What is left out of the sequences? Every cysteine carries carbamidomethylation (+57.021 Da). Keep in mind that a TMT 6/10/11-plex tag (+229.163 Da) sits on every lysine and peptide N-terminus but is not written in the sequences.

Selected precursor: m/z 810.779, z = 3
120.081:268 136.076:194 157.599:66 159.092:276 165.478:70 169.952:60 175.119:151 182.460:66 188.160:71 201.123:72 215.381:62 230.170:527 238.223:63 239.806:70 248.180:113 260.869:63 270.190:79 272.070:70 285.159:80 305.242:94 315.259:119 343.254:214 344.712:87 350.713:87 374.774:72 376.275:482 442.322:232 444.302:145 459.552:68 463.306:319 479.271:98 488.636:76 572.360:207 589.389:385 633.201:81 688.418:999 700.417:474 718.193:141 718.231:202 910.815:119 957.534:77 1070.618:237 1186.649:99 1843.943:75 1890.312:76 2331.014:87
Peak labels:
mz,ion
688.418,y4+
230.170,whole tag
376.275,y1+
700.417,b4+
463.306,y2+
159.092,immonium W
1070.618,b7+
572.360,b3+
444.302,b2+
344.712,y4++
957.534,b6+
Rank 1: TLQQWALDLGCQVPQSK (prob. 0.98)
Chemical formula: C102[13C]8H178N26[15N]2O31S
Monoisotopic mass: 2429.3143 Da
Backbone bonds with an ion: 8 of 16
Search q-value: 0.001
Precursor neutral mass: 2429.315 Da
Order not shown by the fragments: T1-L2, W5-A6, D8-V13, P14-Q15

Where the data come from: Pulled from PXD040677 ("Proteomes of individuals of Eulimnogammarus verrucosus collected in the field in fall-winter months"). Recorded for this sample: organism: Eulimnogammarus verrucosus; material: whole body; setting: lake littoral, field collected. The peptides come from proteins digested with trypsin. Instrument for these spectra: Q Exactive HF. Multiply charged fragments may be listed at their singly charged m/z, since the data were charge-deconvoluted.